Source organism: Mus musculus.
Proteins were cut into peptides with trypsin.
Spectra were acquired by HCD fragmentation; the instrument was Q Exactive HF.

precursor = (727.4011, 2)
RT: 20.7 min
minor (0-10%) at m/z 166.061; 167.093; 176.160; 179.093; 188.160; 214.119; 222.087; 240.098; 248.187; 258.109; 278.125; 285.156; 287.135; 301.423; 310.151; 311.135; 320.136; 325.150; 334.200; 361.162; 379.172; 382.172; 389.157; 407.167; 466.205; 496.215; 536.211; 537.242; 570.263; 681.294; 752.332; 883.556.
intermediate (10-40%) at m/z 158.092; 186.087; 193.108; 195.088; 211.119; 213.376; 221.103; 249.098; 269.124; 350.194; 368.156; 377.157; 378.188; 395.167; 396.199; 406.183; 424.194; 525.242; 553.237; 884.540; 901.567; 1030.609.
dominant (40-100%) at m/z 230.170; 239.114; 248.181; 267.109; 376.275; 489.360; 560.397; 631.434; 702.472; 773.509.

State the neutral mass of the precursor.
Computed: 1452.788 Da. Method: (m/z − 1.00728) × 2.

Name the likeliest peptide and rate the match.
NATHEQAAAALK[TMT6plex] (prob. 99%)

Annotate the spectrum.
y1 at 376.28; cleaved tag at 230.17; internal-TH at 239.11; y2 at 489.36; y3 at 560.40; y5 at 702.47; y4 at 631.43; internal-HE at 267.11; y6 at 773.51; b4 at 424.19; y7 at 901.57; y8 at 1030.61; b4-H2O at 406.18; b5 at 553.24; b7-NH3²⁺ at 368.16; internal-HEQ-H2O at 377.16; internal-HE-H2O at 249.10; internal-TH-H2O at 221.10; a2 at 158.09; b2 at 186.09; internal-TH-CO at 211.12; internal-HEQ at 395.17; b3-H2O at 269.12; a4 at 396.20; y7-NH3 at 884.54; a5 at 525.24; b6 at 681.29; b4-NH3 at 407.17; b3 at 287.14; b5-NH3 at 536.21; internal-AAA at 214.12; internal-HEQA at 466.21; internal-EQ-H2O at 240.10; b7 at 752.33; internal-AAAA at 285.16; internal-THEQ at 496.22; internal-ATH at 310.15; internal-EQ at 258.11

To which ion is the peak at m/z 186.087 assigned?
Assignment for m/z 186.087: b2, i.e. the first 2 residues (NA), charge 1+.

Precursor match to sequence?
From the calculated m/z, 727.4017, an error of -0.8 ppm follows.

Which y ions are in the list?
y1, y2, y3, y4, y5, y6, y7 and y8.

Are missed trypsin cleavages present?
None present.